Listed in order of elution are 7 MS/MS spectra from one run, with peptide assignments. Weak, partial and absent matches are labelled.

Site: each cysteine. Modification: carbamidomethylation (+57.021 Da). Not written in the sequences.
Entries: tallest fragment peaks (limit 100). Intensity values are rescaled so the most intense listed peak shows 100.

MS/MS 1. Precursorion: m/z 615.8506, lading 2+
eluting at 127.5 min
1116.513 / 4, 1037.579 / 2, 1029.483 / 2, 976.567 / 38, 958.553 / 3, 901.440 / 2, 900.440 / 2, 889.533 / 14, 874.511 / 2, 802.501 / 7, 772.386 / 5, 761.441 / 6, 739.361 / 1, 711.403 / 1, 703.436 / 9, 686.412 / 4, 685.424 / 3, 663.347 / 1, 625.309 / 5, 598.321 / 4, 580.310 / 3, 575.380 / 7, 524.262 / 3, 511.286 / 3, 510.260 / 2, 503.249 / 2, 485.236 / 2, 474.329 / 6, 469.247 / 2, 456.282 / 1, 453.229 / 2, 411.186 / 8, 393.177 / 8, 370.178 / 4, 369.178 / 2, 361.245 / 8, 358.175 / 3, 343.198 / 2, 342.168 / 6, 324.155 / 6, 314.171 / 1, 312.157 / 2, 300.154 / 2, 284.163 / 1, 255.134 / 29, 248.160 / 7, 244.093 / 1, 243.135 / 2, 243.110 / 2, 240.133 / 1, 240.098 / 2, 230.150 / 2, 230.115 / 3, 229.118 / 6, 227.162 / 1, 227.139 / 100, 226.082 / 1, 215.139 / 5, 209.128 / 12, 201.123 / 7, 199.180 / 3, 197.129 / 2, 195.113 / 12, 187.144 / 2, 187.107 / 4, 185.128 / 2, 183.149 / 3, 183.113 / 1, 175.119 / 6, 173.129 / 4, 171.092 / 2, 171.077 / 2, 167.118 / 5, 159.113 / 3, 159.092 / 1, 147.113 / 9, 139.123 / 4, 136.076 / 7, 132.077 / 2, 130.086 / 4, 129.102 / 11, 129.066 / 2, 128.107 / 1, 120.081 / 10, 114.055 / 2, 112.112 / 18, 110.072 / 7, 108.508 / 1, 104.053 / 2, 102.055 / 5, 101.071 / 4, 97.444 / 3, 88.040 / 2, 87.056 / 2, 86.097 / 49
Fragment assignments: y1 +K at 147.113; y2 +T at 248.160; y3 +L at 361.245; y4 +L at 474.329; y5 +T at 575.380; y6 +Q at 703.436; y7 +V at 802.501; y8 +S at 889.533; y9 +S at 976.567; b2 +(+26.02)-DL at 255.134; b3 +S at 342.168; y1-H2O at 129.102; y1-NH3 at 130.086; y2-H2O at 230.150; y6-H2O at 685.424; y6-NH3 at 686.412; y9-H2O at 958.553; b3-H2O at 324.155; b4-H2O at 411.186; b5-H2O at 510.260; b7-H2O at 739.361; a1 at 114.055; a2 at 227.139; a3 at 314.171; int. SV-CO at 159.113; int. LS-CO at 173.129; int. LS-H2O at 183.113; int. SV at 187.107; int. TL-CO at 187.144; int. TL-H2O at 197.129; int. LS at 201.123; int. TL at 215.139; int. QT at 230.115; int. QTL at 343.198; int. QTLL at 456.282; imm(L/I) at 86.097; imm(D) at 88.040; imm(Q) at 101.071
Match: (+26.02)-DLSSVQTLLTK
Reliability: 0.80
Runners-up: something else (prob. 0.20)

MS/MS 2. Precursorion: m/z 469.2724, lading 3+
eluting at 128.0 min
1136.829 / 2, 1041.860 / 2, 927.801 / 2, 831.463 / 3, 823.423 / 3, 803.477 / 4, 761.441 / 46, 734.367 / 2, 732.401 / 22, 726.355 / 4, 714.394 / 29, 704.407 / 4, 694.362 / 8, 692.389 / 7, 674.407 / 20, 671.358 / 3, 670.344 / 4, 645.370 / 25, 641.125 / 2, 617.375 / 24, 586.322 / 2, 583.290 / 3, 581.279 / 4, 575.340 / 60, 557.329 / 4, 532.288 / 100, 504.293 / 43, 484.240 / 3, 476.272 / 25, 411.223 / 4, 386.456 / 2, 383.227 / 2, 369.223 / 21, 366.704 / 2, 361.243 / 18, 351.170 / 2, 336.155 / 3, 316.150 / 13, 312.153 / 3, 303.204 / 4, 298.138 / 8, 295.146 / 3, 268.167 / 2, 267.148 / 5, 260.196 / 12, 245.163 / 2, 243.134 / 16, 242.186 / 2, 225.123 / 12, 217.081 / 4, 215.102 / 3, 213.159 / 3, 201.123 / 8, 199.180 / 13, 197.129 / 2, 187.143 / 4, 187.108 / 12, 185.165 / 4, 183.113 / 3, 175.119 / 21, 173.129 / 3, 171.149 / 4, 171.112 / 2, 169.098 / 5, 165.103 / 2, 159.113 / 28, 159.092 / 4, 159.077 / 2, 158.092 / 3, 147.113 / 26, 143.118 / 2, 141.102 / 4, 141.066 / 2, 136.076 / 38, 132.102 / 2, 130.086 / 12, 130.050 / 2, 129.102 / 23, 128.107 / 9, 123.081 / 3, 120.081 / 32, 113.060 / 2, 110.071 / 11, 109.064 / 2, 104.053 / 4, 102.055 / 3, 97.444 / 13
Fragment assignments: y1 +K at 147.113; y2 +L at 260.196; y3 +T at 361.243; y4 +D at 476.272; y5 +V at 575.340; y6 +V at 674.407; y7 +S at 761.441; b3 +(+42.01)-RLG at 369.223; b4 +Y at 532.288; b5 +I at 645.370; b6 +S at 732.401; b6++ at 366.704; b7 +V at 831.463; y1-H2O at 129.102; y1-NH3 at 130.086; y2-H2O at 242.186; y5-H2O at 557.329; b6-H2O at 714.394; a4 at 504.293; a5 at 617.375; a6 at 704.407; a7 at 803.477; int. LG-CO at 143.118; int. SV-CO at 159.113; int. SV-H2O at 169.098; int. LG at 171.112; int. IS-CO at 173.129; int. IS-H2O at 183.113; int. SV at 187.108; int. IS at 201.123; int. VD at 215.102; int. DT at 217.081; int. VDT-H2O at 298.138; int. VDT at 316.150; imm(Y) at 136.076
Match: (+42.01)-RLGYISVVDTLK
Reliability: 0.80
Runners-up: something else (prob. 0.20)

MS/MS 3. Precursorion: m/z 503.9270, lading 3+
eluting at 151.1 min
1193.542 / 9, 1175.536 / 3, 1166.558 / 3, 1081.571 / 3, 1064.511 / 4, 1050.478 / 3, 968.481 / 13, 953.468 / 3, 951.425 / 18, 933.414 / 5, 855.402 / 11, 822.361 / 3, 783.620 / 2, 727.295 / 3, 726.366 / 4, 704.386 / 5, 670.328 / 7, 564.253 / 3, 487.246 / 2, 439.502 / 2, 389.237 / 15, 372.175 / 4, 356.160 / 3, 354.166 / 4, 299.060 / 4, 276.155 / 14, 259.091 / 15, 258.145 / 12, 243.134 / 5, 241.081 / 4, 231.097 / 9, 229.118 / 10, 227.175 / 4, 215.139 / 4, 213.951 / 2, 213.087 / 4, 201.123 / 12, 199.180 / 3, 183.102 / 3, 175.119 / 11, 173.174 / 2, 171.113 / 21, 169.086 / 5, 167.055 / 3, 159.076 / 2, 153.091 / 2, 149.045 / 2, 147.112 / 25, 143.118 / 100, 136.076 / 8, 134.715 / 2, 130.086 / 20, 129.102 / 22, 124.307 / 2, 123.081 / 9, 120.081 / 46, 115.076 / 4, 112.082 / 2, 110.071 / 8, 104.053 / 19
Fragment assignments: y1 +K at 147.112; y2 +E at 276.155; y3 +L at 389.237; y6 +SLD at 704.386; y7 +E(+21.98) at 855.402; y8 +L at 968.481; y9 +L at 1081.571; y11++ +EE at 670.328; b2 +AV at 171.113; y1-H2O at 129.102; y1-NH3 at 130.086; y2-H2O at 258.145; y4-NH3 at 487.246; a2 at 143.118; int. LL-CO at 199.180; int. SL at 201.123; int. EL-CO at 215.139; int. LL at 227.175; int. VE at 229.118; int. EE-CO at 231.097; int. EE-H2O at 241.081; int. EL at 243.134; int. EE at 259.091; int. EEL-H2O at 354.166; int. EEL at 372.175
Match: AVEELLESLDLEK plus a sodium ion in place of a proton (+21.982 Da), site not determined
Reliability: 0.90

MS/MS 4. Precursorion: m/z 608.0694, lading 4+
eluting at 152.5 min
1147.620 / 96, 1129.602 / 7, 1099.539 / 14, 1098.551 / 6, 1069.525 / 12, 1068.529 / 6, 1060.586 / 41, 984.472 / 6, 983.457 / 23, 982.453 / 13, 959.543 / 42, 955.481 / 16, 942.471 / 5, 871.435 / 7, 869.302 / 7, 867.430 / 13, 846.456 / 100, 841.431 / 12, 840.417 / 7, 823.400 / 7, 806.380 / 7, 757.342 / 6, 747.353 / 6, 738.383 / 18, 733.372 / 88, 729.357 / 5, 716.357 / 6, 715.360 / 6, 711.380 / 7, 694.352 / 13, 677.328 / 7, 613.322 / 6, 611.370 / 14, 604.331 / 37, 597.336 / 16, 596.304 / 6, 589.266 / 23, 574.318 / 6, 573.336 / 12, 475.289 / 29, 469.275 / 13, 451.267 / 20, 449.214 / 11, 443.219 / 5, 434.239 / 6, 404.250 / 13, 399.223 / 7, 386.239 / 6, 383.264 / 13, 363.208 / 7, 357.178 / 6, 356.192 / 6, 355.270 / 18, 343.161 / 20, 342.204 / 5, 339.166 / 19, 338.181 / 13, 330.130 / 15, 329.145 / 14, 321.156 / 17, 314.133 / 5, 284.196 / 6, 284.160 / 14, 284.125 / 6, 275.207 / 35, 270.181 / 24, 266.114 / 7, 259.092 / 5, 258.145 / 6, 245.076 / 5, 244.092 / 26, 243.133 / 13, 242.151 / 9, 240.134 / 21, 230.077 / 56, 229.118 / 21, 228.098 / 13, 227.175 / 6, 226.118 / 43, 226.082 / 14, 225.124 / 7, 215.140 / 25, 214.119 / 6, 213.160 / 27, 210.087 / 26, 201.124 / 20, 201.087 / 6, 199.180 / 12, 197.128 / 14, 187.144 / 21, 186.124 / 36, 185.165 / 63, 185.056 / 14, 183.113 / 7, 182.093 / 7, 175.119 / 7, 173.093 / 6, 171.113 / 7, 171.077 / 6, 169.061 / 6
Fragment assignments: y2 +KK at 275.207; y3 +E at 404.250; y4 +A at 475.289; y5 +E at 604.331; y6 +E at 733.372; y7 +L at 846.456; y8 +L at 959.543; y9 +T at 1060.586; y10 +S at 1147.620; y10++ at 574.318; y13++ +DNV at 738.383; b9 at 1069.525; y3-H2O at 386.239; y6-H2O at 715.360; y10-H2O at 1129.602; b7-H2O at 823.400; int. DNV at 329.145; int. EEA at 330.130; int. NEL-H2O at 339.166; int. LDN at 343.161; int. LQN at 356.192; int. NEL at 357.178
Match: (+43.01)-ANKLQNELDNVSTLLEEAEKK
Reliability: 0.35
Runners-up: ANK(+43.01)LQNELDNVSTLLEEAEKK (prob. 0.35); something else (prob. 0.30)

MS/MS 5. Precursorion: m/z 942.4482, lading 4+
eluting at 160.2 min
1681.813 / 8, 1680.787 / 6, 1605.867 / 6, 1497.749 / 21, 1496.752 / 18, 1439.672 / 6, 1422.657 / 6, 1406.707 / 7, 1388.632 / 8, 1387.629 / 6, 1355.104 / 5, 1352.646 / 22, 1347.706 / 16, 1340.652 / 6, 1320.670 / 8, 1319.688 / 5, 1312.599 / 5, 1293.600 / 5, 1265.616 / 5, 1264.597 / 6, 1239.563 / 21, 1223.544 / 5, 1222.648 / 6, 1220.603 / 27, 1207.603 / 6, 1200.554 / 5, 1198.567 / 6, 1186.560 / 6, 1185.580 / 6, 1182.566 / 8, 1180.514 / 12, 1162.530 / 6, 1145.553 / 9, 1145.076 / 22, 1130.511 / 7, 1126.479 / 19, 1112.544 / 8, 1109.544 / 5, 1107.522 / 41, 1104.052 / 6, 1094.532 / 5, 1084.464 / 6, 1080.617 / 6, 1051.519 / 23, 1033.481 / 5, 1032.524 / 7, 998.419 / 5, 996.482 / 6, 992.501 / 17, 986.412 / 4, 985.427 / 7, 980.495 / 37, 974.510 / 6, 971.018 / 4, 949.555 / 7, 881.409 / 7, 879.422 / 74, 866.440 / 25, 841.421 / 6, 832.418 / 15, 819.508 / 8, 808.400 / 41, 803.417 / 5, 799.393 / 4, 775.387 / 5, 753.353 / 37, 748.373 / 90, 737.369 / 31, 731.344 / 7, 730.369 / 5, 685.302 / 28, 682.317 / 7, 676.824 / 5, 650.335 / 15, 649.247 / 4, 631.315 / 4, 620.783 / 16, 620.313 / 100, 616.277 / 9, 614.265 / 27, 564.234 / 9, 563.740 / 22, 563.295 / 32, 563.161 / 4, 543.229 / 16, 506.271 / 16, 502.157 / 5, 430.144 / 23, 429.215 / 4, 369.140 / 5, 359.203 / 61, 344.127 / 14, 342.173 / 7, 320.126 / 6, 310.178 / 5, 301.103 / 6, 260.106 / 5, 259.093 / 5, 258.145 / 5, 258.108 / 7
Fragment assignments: y3 +PSR at 359.203; y4 +F at 506.271; y5 +G at 563.295; y6 +G at 620.313; y7 +Q at 748.373; y8 +M at 879.422; y9 +L at 992.501; y10 +D at 1107.522; y11 +L at 1220.603; y12 +V at 1319.688; y13 +S at 1406.707; b3 +MTS at 320.126; b9 at 998.419; b10 +Q at 1126.479; b10++ at 563.740; b11 +I at 1239.563; b12 +L at 1352.646; b12++ at 676.824; b13 +S at 1439.672; b15 +QL at 1680.787; b20++ at 1130.511; b22++ +VS at 1223.544; y3-NH3 at 342.173; y7-H2O at 730.369; y7-NH3 at 731.344; y22-NH3++ at 1198.567; b13-NH3 at 1422.657; b23-NH3++ at 1264.597; int. EGA at 258.108; int. MQ at 260.106
Match: MTSHHFEGAQILSQLQCSGM(+15.99)VSVLDLMQGGFPSR via the M+2 peak
Reliability: 0.95

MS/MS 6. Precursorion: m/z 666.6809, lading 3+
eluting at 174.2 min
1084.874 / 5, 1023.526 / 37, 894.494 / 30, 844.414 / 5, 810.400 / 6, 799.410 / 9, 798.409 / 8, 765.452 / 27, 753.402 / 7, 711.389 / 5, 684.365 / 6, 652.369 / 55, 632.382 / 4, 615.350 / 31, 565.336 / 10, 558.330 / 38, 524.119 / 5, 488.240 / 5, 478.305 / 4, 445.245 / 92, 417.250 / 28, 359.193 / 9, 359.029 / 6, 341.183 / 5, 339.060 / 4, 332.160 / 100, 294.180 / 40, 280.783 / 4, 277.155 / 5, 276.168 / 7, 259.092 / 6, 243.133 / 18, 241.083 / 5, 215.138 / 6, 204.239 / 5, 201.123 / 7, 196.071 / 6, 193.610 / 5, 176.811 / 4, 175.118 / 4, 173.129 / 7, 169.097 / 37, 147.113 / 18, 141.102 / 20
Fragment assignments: y1 +K at 147.113; y2 +F at 294.180; y4 +AI at 478.305; y5 +S at 565.336; y6 +S at 652.369; y7 +L at 765.452; y8 +E at 894.494; b2 +(+26.02)-AA at 169.097; b3 +Y at 332.160; b4 +L at 445.245; b5 +L at 558.330; b6 +G at 615.350; y2-NH3 at 277.155; a2 at 141.102; a4 at 417.250; int. SL-CO at 173.129; int. SL at 201.123; int. LE-CO at 215.138; int. EE-H2O at 241.083; int. LE at 243.133; int. EE at 259.092; int. LSSA at 359.193
Match: (+26.02)-AAYLLGCSLEELSSAIFK
Reliability: 0.90

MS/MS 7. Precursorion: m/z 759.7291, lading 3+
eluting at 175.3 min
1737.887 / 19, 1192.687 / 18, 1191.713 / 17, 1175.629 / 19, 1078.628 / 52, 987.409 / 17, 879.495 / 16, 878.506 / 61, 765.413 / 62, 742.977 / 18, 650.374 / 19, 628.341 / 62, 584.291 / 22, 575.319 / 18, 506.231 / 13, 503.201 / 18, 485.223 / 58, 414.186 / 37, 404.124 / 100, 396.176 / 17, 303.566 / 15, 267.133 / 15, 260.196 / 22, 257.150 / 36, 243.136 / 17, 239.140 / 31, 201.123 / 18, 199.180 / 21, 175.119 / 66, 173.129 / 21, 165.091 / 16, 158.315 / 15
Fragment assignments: y2 +IK at 260.196; y6 at 765.413; y7 +L at 878.506; b3 +(+42.01)-ELE at 414.186; b4 +A at 485.223; b5 +V at 584.291; b8 +CQD at 987.409; b2-H2O at 267.133; b3-H2O at 396.176; a2 at 257.150; int. LS-CO at 173.129; int. LS at 201.123; int. LE at 243.136; int. CQD at 404.124
Match: (+42.01)-ELEAVCQDVLSLLDNYLIK
Reliability: 0.85
Runners-up: something else (prob. 0.15)

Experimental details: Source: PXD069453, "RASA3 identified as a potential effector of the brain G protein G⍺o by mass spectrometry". The sample was obtained from Mus musculus. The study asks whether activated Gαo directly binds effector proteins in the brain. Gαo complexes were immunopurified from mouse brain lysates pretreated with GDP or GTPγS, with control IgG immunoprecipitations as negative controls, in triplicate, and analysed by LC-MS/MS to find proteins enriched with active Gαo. Recorded for this sample: material: whole brain lysate immunoprecipitate; treatment: anti-Gαo IP, GDP; dose: 100 µM nucleotide; extract: gel plug in-gel tryptic digest. The peptides result from digestion with trypsin. How were the spectra acquired? On Q Exactive Plus, using HCD.